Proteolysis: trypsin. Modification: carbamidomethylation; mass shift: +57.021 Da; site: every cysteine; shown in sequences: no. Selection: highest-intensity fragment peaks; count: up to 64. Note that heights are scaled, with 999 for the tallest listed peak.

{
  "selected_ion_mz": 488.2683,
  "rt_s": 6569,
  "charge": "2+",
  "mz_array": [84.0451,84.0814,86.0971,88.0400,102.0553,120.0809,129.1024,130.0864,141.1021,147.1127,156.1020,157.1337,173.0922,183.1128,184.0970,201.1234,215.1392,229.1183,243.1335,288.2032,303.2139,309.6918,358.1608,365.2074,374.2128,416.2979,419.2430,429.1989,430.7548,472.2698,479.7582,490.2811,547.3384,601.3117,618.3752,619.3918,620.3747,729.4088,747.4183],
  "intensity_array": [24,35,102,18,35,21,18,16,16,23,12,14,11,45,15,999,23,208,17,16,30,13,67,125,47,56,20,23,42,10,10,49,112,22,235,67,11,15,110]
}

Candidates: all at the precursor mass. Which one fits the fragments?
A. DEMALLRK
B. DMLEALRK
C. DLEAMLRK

DLEAMLRK, listed as C. Count the b and y ions that match: 4 for A, 4 for B and 12 for C.

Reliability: 99%
Annotated peaks: 84.05 is Imm-E-H2O; 84.08 is Imm-K-NH3; 86.10 is Imm-L/I; 88.04 is a(1)+; 102.06 is Imm-E; 129.10 is y(1)-H2O+; 130.09 is y(1)-NH3+; 147.11 is y(1)+; 201.12 is a(2)+; 215.14 is LE-CO internal; 229.12 is b(2)+; 243.13 is LE internal; 303.21 is y(2)+; 309.69 is y(5)++; 358.16 is b(3)+; 365.21 is y(6)-H2O++; 374.21 is y(6)++; 416.30 is y(3)+; 429.20 is b(4)+; 430.75 is y(7)++; 472.27 is AMLR internal; 479.76 is p-NH3++; 547.34 is y(4)+; 618.38 is y(5)+; 729.41 is y(6)-H2O+; 747.42 is y(6)+